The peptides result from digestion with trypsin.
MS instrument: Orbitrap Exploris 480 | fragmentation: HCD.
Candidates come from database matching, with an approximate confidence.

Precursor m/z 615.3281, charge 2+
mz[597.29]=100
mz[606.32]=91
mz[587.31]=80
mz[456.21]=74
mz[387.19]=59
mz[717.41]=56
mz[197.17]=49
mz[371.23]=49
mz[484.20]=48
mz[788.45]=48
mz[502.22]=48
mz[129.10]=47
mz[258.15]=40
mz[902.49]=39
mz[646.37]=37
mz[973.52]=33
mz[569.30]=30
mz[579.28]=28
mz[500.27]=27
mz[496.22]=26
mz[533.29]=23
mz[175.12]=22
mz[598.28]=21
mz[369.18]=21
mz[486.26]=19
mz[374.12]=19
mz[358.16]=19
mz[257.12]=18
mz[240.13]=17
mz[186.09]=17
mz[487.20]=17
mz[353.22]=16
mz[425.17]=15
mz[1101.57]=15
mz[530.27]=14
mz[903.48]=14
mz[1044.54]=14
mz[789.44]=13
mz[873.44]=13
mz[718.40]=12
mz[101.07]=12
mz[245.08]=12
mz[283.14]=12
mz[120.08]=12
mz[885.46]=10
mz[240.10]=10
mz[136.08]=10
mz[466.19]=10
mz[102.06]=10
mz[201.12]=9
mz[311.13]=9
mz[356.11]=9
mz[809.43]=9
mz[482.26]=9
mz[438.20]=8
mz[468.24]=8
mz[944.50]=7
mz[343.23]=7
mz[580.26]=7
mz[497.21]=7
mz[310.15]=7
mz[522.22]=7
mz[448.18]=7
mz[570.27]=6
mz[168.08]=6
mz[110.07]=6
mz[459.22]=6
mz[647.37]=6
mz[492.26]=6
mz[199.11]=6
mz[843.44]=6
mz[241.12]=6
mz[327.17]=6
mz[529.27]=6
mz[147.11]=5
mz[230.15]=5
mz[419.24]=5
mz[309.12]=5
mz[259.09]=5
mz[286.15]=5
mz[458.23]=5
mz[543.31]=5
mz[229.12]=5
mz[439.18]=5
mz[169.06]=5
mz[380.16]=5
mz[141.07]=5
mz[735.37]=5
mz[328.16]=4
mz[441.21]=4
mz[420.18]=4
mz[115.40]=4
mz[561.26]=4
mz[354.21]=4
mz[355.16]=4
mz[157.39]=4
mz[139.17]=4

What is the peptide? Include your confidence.
QGAANAALNMIR
Confidence: 99%
Competing matches: none found

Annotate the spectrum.
precursor-H2O^2 606.32, y6 717.41, y7 788.45, y8 902.49, y5 646.37, y9 973.52, b6-NH3 496.22, y4 533.29, y1 175.12, b3 257.12, b2 186.09, b5-NH3 425.17, y11 1101.57, a1 101.07, y8-NH3 885.46, b3-NH3 240.10, b4-NH3 311.13, b4-H2O 310.15, b2-H2O 168.08, y3 419.24, b2-NH3 169.06, b4 328.16

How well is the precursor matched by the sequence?
m/z calculated: 615.3246. Resulting error: +5.7 ppm.

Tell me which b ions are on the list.
b2, b3 and b4.

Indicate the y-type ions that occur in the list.
y1, y3, y4, y5, y6, y7, y8, y9 and y11.

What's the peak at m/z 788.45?
The peak at m/z 788.45 is assigned to y7, which represents the last 7 residues (AALNMIR), charge 1+.